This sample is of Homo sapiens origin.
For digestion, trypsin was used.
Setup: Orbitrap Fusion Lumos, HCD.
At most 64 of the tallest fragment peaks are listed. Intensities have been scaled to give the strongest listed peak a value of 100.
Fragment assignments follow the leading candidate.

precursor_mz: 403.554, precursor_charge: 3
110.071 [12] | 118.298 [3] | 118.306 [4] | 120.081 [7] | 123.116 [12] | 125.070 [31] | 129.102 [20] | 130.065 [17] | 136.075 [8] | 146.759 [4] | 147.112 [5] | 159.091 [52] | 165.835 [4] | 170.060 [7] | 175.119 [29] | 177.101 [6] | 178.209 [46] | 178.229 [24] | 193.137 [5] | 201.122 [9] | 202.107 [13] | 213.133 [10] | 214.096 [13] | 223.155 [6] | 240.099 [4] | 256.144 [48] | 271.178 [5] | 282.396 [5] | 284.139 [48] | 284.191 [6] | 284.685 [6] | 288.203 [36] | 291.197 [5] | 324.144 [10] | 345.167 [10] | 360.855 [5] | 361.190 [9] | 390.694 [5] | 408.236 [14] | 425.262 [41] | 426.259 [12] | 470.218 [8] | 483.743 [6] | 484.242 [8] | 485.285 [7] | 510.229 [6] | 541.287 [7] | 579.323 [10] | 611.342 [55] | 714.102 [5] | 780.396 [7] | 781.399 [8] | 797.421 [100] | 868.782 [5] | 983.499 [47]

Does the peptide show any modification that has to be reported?
None.

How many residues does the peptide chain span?
Length: 8 residues.

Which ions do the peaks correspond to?
175.119 is y(1) +R, 288.203 is y(2) +L, 425.262 is y(3) +H, 213.133 is y(3)^2, 611.342 is y(4) +W, 797.421 is y(5) +W, 983.499 is y(6) +W, 360.855 is y(7)^3 +P, 271.178 is y(2)-NH3, 408.236 is y(3)-NH3, 780.396 is y(5)-NH3, 483.743 is y(6)-NH3^2, 256.144 is internal-PW-CO, 284.139 is internal-PW, 324.144 is internal-WH, 470.218 is internal-PWW, 110.071 is H immonium, 159.091 is W immonium

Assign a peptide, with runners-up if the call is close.
1. KPWWWHLR - 99%